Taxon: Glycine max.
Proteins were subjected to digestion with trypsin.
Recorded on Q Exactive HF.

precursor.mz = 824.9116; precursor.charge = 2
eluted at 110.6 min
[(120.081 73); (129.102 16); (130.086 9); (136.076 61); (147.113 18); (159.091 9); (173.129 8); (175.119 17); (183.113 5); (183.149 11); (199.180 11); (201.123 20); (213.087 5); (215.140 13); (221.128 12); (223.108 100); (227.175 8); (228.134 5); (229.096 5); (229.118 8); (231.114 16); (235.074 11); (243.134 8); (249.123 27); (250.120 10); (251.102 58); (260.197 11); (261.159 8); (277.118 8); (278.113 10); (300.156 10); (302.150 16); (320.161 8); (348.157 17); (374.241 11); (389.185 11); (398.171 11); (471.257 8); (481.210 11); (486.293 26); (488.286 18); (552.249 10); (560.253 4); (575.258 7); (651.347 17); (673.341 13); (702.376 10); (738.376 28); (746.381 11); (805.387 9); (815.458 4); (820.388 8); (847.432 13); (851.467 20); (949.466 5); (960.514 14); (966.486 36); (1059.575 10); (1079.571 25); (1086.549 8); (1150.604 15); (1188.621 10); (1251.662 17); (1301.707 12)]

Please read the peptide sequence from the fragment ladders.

The neutral mass calculated from the precursor m/z 824.9116 and charge 2+ is 1647.809 Da.

The y series goes from the C-terminus, and its starting value is water plus a proton (19.018):
y1 147.113: +128.095 = K
y2 260.197: +113.084 = L/I
y3 374.241: +114.044 = N
y4 488.286: +114.045 = N
y5 651.347: +163.061 = Y
y6 738.376: +87.029 = S
y7 851.467: +113.091 = L/I
y8 966.486: +115.019 = D
y9 1079.571: +113.085 = L/I
y10 1150.604: +71.033 = A
y11 1251.662: +101.058 = T
Intact peptide (MH+) less the final y ion: 397.15 = an unassigned stretch

b ladder, starting at 1.007 for a proton, read from the N-terminus:
b2 251.102: +250.095 = possibly S + Y (order not shown)
b3 398.171: +147.069 = F

Result: [250.095]FTALDLSYNNLK, incomplete where a mass is shown. L stands for leucine or isoleucine, which have the same mass.

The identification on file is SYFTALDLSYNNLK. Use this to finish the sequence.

250.095 = SY (calculated 250.095)
Calculated mass 1647.814 Da; observed 1647.809 Da.

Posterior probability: 99%
Annotated peaks: y1 +K 147.113; y2 +L 260.197; y3 +N 374.241; y4 +N 488.286; y5 +Y 651.347; y6 +S 738.376; y7 +L 851.467; y8 +D 966.486; y9 +L 1079.571; y10 +A 1150.604; y11 +T 1251.662; b2 +SY 251.102; b3 +F 398.171; y1-H2O 129.102; y1-NH3 130.086; y4-NH3 471.257; y8-NH3 949.466; b4-H2O 481.210; b5-H2O 552.249; a2 223.108; int. LS-CO 173.129; int. LS-H2O 183.113; int. LS 201.123; int. FT-CO 221.128; int. NL 228.134; int. LD 229.118; int. FT-H2O 231.114; int. FT 249.123; int. YN-CO 250.120; int. YN 278.113; int. ALD 300.156; int. FTA-H2O 302.150; int. FTA 320.161; imm F 120.081; imm Y 136.076